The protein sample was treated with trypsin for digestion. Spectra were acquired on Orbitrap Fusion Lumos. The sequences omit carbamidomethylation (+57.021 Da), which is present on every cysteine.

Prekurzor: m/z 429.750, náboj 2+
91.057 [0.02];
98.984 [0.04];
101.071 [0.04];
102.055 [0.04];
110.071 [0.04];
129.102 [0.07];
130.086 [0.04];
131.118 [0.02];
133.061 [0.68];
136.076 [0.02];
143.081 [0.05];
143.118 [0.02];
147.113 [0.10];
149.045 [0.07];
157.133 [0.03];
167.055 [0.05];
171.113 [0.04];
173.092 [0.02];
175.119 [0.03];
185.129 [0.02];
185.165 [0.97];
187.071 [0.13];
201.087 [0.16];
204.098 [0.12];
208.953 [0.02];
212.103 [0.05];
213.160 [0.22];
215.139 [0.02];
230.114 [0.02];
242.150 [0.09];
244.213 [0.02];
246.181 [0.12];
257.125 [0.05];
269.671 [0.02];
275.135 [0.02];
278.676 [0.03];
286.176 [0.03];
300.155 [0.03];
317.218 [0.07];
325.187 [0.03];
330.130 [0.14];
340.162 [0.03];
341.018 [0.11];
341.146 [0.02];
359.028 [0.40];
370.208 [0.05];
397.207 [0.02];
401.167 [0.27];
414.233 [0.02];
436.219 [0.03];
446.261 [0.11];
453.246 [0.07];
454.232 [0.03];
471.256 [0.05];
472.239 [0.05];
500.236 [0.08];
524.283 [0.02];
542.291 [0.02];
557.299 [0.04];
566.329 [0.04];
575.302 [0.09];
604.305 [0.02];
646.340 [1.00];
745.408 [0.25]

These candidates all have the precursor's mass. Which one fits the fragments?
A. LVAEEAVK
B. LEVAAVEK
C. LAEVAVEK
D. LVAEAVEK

Final answer: A, LVAEEAVK. Matched b and y ions per candidate: 8 for A, 3 for B, 4 for C and 6 for D.

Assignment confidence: near certain, 99%
What each peak is:
102.055  imm. E
129.102  y1-H2O
130.086  y1-NH3
143.118  int VA-CO
147.113  y1
171.113  int VA
173.092  int AE-CO
185.165  a2
201.087  int AE
213.160  b2
246.181  y2
300.155  int VAE
317.218  y3
330.130  int AEE
401.167  int AEEA
446.261  y4
557.299  y5-H2O
575.302  y5
646.340  y6
745.408  y7